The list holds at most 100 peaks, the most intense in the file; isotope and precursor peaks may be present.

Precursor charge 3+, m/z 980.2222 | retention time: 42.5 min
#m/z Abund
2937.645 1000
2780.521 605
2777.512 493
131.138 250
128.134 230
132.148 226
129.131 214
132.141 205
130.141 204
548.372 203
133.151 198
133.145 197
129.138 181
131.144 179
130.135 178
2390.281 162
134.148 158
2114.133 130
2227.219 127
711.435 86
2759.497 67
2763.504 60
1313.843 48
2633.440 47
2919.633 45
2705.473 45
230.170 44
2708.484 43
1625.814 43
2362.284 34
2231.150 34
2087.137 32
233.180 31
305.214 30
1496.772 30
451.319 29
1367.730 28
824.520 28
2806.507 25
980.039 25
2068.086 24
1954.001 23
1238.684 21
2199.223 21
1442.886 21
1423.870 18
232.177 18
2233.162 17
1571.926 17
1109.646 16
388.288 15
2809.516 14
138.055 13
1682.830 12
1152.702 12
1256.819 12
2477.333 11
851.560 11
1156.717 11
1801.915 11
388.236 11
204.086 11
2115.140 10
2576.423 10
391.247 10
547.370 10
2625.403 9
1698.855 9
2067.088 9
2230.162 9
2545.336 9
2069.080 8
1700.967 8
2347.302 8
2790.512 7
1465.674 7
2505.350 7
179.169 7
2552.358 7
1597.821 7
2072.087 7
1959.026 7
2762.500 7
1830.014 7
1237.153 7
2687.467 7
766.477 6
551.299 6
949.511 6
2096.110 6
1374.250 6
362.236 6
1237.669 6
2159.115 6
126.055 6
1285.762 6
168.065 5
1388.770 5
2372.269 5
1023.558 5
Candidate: (+304.21)-GGK(+304.21)EEEEEEGK(+304.21)IYPK(+304.21) (near certain)
PTMs: a TMTpro tag on the N-terminus, a TMTpro tag on K3, a TMTpro tag on K11 and a TMTpro tag on K15
Matched intensity: 47%
Source protein: Secretogranin-1 (Chgb, O35314)
Location: 159-173
Taxon: Rattus norvegicus
Order taken from the database: G2-K3
Fragment assignments:
tag reporter 128.134
tag reporter 129.131
tag reporter 129.138
tag reporter 130.135
tag reporter 130.141
tag reporter 131.138
tag reporter 131.144
tag reporter 132.141
tag reporter 132.148
tag reporter 133.145
tag reporter 133.151
tag reporter 134.148
whole tag 305.214
b1 362.236
y1 451.319
y2 548.372
y3 711.435
y4 824.520
b3 851.560
b5 1109.646
b6 1238.684
y5 1256.819
y6 1313.843
b7 1367.730
y7 1442.886
b8 1496.772
y8 1571.926
a9 1597.821
b9 1625.814
b10 1682.830
y9 1700.967
y10 1830.014

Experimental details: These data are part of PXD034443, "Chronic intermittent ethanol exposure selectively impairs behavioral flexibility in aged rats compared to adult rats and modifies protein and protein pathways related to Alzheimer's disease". The sample was obtained from Rattus norvegicus. Recorded for this sample: material: hippocampus; time: aged (70 weeks old at start); tmt mix: ethanol gavage and water gavage rats; fraction: 23. The sample was digested using trypsin. Spectrometer: Q Exactive HF.